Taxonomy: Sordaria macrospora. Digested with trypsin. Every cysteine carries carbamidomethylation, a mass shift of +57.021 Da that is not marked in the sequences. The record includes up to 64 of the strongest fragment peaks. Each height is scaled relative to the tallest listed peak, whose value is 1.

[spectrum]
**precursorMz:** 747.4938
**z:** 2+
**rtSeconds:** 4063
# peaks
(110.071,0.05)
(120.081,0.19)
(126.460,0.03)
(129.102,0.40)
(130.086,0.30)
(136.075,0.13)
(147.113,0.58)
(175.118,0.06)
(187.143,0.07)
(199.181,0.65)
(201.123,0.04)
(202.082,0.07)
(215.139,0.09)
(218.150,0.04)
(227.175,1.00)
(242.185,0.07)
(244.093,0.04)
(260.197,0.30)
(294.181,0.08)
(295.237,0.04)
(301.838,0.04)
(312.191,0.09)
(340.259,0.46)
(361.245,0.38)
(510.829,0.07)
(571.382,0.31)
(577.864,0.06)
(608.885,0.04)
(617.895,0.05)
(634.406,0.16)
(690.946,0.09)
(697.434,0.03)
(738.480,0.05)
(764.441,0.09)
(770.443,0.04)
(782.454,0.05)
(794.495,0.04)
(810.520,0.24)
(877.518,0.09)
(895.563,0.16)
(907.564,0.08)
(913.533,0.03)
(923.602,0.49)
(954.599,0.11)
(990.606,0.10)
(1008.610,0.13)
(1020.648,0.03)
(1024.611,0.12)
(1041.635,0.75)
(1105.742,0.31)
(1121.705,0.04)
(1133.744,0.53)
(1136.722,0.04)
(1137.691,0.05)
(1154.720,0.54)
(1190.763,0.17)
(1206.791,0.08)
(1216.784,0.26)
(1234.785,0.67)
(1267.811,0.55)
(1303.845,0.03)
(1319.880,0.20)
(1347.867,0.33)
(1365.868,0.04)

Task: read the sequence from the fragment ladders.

Charge 2+ and m/z 747.4938 put the neutral mass of the precursor at 1492.973 Da.

y ions: C-terminus first, starting mass water plus a proton (19.018):
y1 147.113: +128.095 = K
y2 260.197: +113.084 = L/I
y3 361.245: +101.048 = T
y5 571.382: +210.137 = a gap that could be L/I + P
y ion 954.599: +383.217 = an unresolved gap
y ion 1041.635: +87.036 = S
y ion 1154.720: +113.085 = L/I
y ion 1267.811: +113.091 = L/I
From the final y ion to the whole peptide (MH+): 226.17 = a mass that would fit L/I + L/I

b series, N-terminal end first, starting from the mass of a proton (1.007):
b2 227.175: +226.168 = a mass that would fit L/I + L/I
b3 340.259: +113.084 = L/I
b ion 810.520: +470.261 = an unresolved gap
b ion 923.602: +113.082 = L/I
b ion 1020.648: +97.046 = P
b ion 1133.744: +113.096 = L/I
b ion 1234.785: +101.041 = T
b ion 1347.867: +113.082 = L/I
MH+ minus water minus the last b ion: 128.10 = K

Between the cleavages of b 810.520 and y 954.599, by the precursor mass: 270.13 = a gap that could be N + R

These singly charged ions give only part of the sequence: <gap 226.168>LLS<gap 270.13>LPLTLK. Any L could be I.

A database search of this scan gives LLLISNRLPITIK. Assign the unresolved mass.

LL weighs 226.168, for the gap of 226.168.
NR weighs 270.144, for the gap of 270.13.
The whole peptide comes to 1492.970 Da, against 1492.973 measured.

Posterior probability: 99%
What each peak is: 129.102: y1-H2O; 130.086: y1-NH3; 147.113: y1; 187.143: int. IT-CO; 199.181: a2; 201.123: int. IS; 202.082: int. SN; 215.139: int. IT; 227.175: b2; 242.185: y2-H2O; 260.197: y2; 294.181: int. PIT-H2O; 312.191: int. PIT; 340.259: b3; 361.245: y3; 510.829: b9 2+; 571.382: y5; 577.864: y10 2+; 608.885: b11-H2O 2+; 617.895: b11 2+; 634.406: y11 2+; 690.946: y12 2+; 738.480: precursor-H2O 2+; 810.520: b7; 923.602: b8; 954.599: y8; 1020.648: b9; 1024.611: y9-NH3; 1041.635: y9; 1105.742: a10; 1133.744: b10; 1136.722: y10-H2O; 1137.691: y10-NH3; 1154.720: y10; 1206.791: a11; 1216.784: b11-H2O; 1234.785: b11; 1267.811: y11; 1319.880: a12; 1347.867: b12